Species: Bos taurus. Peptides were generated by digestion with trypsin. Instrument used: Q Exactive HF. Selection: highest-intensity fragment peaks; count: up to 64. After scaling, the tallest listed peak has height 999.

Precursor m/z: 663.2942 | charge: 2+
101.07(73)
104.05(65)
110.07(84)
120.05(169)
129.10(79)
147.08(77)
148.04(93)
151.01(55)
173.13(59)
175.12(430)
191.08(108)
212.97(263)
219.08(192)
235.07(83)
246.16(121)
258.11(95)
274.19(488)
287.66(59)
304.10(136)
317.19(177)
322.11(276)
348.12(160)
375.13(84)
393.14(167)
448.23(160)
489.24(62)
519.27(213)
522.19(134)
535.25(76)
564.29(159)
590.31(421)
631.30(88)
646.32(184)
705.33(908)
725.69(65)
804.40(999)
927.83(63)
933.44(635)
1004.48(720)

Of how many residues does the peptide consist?
11 residues long.

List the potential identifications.
1. M[Oxidation]SSAREEAC[Propionamide]VR (0.90)

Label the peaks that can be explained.
104.05 (imm. M); 120.05 (a1+); 175.12 (y1+); 235.07 (b2+); 258.11 (b3-CH4SO+); 274.19 (y2+); 304.10 (b3-H2O+); 322.11 (b3+); 375.13 (b4-H2O+); 393.14 (b4+); 448.23 (y3+); 519.27 (y4+); 631.30 (parent-CH4SO++); 1004.48 (y8+)

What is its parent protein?
Transcription factor 25 (TCF25, F1MYH7), residues 440 to 450.

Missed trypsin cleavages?
After R5; 1 in total.